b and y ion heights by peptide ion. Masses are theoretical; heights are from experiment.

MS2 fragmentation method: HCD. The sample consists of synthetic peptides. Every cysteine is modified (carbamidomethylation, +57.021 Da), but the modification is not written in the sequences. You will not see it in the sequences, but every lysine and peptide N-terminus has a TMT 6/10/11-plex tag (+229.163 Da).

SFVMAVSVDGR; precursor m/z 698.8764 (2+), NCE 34
175.12 9 y1
232.14 100 y2
317.20 15 b1
347.17 7 y3
464.27 16 b2
533.27 4 y5
563.34 20 b3
632.34 3 y6
694.38 19 b4
703.37 6 y7
765.42 25 b5
834.41 10 y8
864.49 15 b6
933.48 11 y9
951.52 8 b7
1080.55 6 y10
1165.61 15 b9
1222.63 2 b10

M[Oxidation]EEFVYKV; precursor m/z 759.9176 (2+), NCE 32
377.21 28 b1
475.34 56 y2
506.25 23 b2
635.29 26 b3
638.41 100 y3
701.38 59 b7++
737.48 53 y4
782.36 21 b4
881.43 25 b5
884.54 61 y5
1013.59 36 y6
1044.49 17 b6
1142.63 40 y7

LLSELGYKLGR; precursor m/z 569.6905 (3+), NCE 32
175.12 17 y1
343.25 17 b1
456.34 8 b2
461.79 8 y6++
518.33 100 y7++
626.37 17 y9++
672.41 58 b4
681.92 42 b8++
682.91 50 y10++
738.47 17 b9++
766.98 42 b10++
842.52 17 b6

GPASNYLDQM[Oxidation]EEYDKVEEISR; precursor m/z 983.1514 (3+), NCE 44
175.12 44 y1
262.15 15 y2
287.19 47 b1
375.24 22 y3
384.24 8 b2
455.28 34 b3
504.28 26 y4
542.31 34 b4
545.33 13 y7++
633.32 12 y5
656.36 100 b5
732.39 11 y6
819.42 40 b6
932.50 24 b7
1047.53 33 b8
1089.65 24 y7
1175.59 5 b9
1367.74 5 y9
1496.78 4 y10

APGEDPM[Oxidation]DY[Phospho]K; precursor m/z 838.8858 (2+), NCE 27
301.21 60 b1
376.28 4 y1
398.26 1 b2
455.28 2 b3
489.71 3 y5++
584.32 8 b4
619.31 28 y2
688.79 33 y9++
699.35 100 b5
734.33 3 y3
978.42 62 y5
1058.47 12 b8
1093.45 4 y6
1376.56 21 y9

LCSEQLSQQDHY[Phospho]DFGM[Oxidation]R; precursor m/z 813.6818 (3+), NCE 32
175.12 33 y1
322.15 4 y2
343.25 19 b1
379.18 9 y3
503.28 16 b2
511.18 39 y7++
526.24 45 y4
568.70 14 y8++
590.32 15 b3
632.73 7 y9++
641.27 17 y5
719.36 56 b4
740.27 12 y11++
778.37 28 b11++
796.81 8 y12++
847.42 100 b5
884.30 14 y6
899.89 12 b12++
957.40 78 b13++
960.50 51 b6
1021.36 13 y7
1030.93 8 b14++
1047.53 30 b7
1059.45 11 b15++
1132.96 8 b16++
1136.39 8 y8
1175.59 12 b8
1303.65 9 b9
1418.68 18 b10
1479.54 5 y11

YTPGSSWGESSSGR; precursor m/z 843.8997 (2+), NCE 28
175.12 8 y1
232.14 3 y2
319.17 3 y3
393.23 63 b1
406.20 3 y4
493.24 30 y5
494.28 100 b2
597.26 5 y12++
622.28 3 y6
647.79 9 y13++
679.30 7 y7
735.39 6 b5
865.38 7 y8
952.41 8 y9
1008.50 8 b7
1039.44 4 y10
1096.47 5 y11
1193.52 88 y12
1281.59 5 b10
1294.57 34 y13
1368.63 5 b11
1512.68 4 b13

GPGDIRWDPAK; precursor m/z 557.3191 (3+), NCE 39
272.69 5 y3++
287.19 9 b1
376.28 21 y1
413.24 10 b6++
441.27 3 b3
447.31 8 y2
501.29 1 y6++
506.28 2 b7++
544.37 94 y3
556.29 100 b4
557.83 93 y7++
563.80 75 b8++
659.39 4 y4
669.38 4 b5
692.38 2 y10++
845.47 3 y5

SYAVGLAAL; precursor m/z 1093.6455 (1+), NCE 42
132.10 1 y1
203.14 2 y2
317.20 82 b1
480.27 100 b2
551.30 93 b3
650.37 27 b4
707.39 41 b5
820.48 6 b6
891.51 2 b7

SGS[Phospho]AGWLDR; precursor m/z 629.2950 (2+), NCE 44
175.12 100 y1
290.15 10 y2
317.20 14 b1
374.22 9 b2
403.23 6 y3
589.31 53 y4
646.33 6 y5
717.37 6 y6

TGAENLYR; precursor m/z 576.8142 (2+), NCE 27
175.12 100 y1
331.22 23 b1
338.18 12 y2
388.24 5 b2
459.28 7 b3
565.31 45 y4
588.32 41 b4
702.36 31 b5
765.39 4 y6
815.45 52 b6
822.41 21 y7
978.51 41 b7

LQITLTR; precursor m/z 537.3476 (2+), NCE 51
175.12 60 y1
276.17 8 y2
343.25 51 b1
389.25 5 y3
471.31 100 b2
490.30 5 y4
584.40 23 b3
603.38 3 y5
685.44 11 b4
731.44 3 y6

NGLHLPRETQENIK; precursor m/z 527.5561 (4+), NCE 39
245.18 1 y2++
326.19 68 b4++
339.88 1 b7+++
344.21 6 b1
376.28 100 y1
382.73 8 b5++
401.23 32 b2
416.57 2 b9+++
459.26 6 b10+++
489.36 23 y2
502.27 5 b11+++
509.31 2 b7++
514.32 87 b3
540.29 3 b12+++
573.83 2 b8++
603.40 12 y3
623.85 2 y8++
624.36 7 b9++
651.38 21 b4
672.38 40 y9++
688.39 13 b10++
728.92 9 y10++
732.45 4 y4
752.91 13 b11++
764.46 4 b5
797.45 1 y11++
809.93 10 b12++

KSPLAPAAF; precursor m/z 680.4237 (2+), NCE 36
166.09 7 y1
237.12 8 y2
308.16 2 y3
405.21 20 y4
442.80 54 b4++
476.25 4 y5
478.32 100 b5++
526.85 22 b6++
562.37 68 b7++
587.43 14 b1
597.88 24 b8++
674.46 13 b2
771.51 2 b3
884.60 28 b4
955.63 40 b5
1123.72 2 b7